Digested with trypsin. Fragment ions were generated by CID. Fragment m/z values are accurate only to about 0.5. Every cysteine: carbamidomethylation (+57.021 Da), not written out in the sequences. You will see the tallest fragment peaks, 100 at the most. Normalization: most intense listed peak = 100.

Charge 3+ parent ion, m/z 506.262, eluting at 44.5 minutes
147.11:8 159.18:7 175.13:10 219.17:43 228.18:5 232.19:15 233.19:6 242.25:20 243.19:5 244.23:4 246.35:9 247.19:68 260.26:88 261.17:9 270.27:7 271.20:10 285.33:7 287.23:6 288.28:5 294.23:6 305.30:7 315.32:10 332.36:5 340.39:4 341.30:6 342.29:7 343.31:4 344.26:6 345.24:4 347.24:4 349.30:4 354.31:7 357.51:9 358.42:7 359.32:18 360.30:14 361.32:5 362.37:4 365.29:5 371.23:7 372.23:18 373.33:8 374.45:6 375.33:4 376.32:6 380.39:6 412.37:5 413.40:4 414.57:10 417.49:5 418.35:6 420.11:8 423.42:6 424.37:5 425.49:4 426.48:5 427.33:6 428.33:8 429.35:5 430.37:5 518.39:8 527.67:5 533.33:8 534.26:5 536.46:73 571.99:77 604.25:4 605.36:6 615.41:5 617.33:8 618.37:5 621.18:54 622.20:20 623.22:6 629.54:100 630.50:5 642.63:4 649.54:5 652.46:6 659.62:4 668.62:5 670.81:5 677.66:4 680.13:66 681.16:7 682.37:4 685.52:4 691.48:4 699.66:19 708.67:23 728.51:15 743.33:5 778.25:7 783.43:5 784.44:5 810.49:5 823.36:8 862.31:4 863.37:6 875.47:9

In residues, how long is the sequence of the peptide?
Its length is 14 residues.

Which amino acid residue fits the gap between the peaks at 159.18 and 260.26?
The gap amounts to 101.08; the matching residue is threonine (T) at residue mass 101.05.

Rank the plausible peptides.
TGTDALRGQVENQK [0.99]

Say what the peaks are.
147.11 = y1, 159.18 = b2, 232.19 = a3, 242.25 = b3-H2O, 260.26 = b3, 372.23 = y3-NH3, 518.39 = y4, 536.46 = y9^2, 571.99 = y10^2, 617.33 = y5, 629.54 = y11^2, 680.13 = y12^2, 708.67 = y13^2

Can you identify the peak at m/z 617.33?
The peak at m/z 617.33 is the ion y5, which here means the last 5 residues (VENQK), charge 1+.

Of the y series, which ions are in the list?
y1, y4, y5, y9, y10, y11, y12 and y13.